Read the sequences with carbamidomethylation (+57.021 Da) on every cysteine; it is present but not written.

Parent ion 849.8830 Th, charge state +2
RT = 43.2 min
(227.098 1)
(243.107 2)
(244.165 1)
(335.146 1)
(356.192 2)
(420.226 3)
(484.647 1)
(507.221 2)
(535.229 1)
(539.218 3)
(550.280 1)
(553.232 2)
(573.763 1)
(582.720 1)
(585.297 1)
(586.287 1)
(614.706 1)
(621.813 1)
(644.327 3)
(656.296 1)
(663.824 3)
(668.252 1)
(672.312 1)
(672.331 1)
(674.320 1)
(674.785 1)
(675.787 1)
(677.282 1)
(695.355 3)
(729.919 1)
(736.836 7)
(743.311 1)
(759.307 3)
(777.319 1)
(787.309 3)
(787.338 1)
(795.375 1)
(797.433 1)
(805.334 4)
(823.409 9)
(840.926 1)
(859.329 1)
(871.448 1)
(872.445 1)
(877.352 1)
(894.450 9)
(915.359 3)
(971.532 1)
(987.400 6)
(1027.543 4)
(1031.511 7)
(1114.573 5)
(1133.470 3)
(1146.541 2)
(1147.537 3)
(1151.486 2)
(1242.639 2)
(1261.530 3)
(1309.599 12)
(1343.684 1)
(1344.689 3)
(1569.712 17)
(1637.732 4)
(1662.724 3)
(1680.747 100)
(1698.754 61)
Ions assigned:
b2	227.10
y3	420.23
b4-H2O	535.23
b4	553.23
y10^2+	573.76
b5	668.25
y5	695.36
y12^2+	736.84
b6-H2O	787.31
y7	823.41
y8	894.45
b8-H2O	915.36
y9	1031.51
b10-H2O	1133.47
y10	1146.54
b10	1151.49
b11-H2O	1261.53
y11	1309.60
y13	1569.71
prec	1698.75
What it could be: {"EPYYDHAGAFQCLK": "almost certain, 99%"}
Molecular formula: C77H107N19O23S
Calculated monoisotopic mass: 1697.7508 Da
Share of listed intensity explained: 45%
Backbone bonds with an ion: 10 of 13
Observed mass: 1697.751 Da
Order taken from the database: G8-A9, C12-K14
Probable second peptide in the scan: NQITQSGVQVDVDAPK, 2+, precursor 849.94. Ions: b2 243.11, y2 244.17, b3 356.19, b5 585.30, y6 644.33, b6 672.33, y8 871.45, y10 1027.54, y11 1114.57, y12 1242.64, y13 1343.68

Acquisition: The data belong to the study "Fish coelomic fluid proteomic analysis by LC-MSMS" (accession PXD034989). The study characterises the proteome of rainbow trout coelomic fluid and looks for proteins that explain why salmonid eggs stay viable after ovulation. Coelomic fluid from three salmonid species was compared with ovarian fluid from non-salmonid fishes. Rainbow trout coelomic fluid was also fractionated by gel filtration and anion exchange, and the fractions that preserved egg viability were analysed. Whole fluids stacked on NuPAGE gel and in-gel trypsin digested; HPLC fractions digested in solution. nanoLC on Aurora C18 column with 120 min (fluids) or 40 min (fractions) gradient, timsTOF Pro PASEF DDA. The protein sample was treated with trypsin for digestion. Instrument | timsTOF Pro.